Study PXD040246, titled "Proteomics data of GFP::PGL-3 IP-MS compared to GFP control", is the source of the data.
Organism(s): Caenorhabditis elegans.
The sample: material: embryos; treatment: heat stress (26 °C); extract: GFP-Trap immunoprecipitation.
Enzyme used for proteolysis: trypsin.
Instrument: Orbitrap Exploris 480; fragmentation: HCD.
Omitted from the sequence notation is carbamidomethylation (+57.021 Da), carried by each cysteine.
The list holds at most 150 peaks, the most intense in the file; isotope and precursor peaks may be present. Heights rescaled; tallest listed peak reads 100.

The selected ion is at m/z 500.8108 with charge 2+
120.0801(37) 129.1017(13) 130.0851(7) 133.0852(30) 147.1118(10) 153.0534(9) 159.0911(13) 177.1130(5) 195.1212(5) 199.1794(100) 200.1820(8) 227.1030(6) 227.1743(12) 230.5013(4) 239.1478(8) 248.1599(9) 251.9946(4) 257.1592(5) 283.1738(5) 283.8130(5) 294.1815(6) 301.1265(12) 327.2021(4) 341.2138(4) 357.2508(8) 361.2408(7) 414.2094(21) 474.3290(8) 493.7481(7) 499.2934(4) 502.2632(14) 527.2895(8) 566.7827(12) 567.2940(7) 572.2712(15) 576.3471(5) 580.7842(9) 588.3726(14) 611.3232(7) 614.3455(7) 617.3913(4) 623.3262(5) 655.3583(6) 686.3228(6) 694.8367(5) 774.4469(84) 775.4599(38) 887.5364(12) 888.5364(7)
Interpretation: LIWNLLTK
Estimated probability: 0.99
Could also be: none found
Modified residues: none; Chemical formula: C49H81N11O11; Mass error: -4.6 ppm; Matched intensity: 54%; Cleavages seen: 7 of 7; Source protein: SLC (SoLute Carrier) homolog (slc-25a18.2, Q20847); Precursor neutral mass: 999.607 Da
Interpreted peaks: 129.10 y1-H2O; 130.09 y1-NH3; 147.11 y1; 159.09 imm. W; 199.18 a2; 200.18 a2 iso1; 227.17 b2; 248.16 y2; 301.13 int WN; 341.21 int NLL; 361.24 y3; 414.21 int IWN; 474.33 y4; 527.29 b4; 588.37 y5; 774.45 y6; 887.54 y7; 888.54 y7 iso1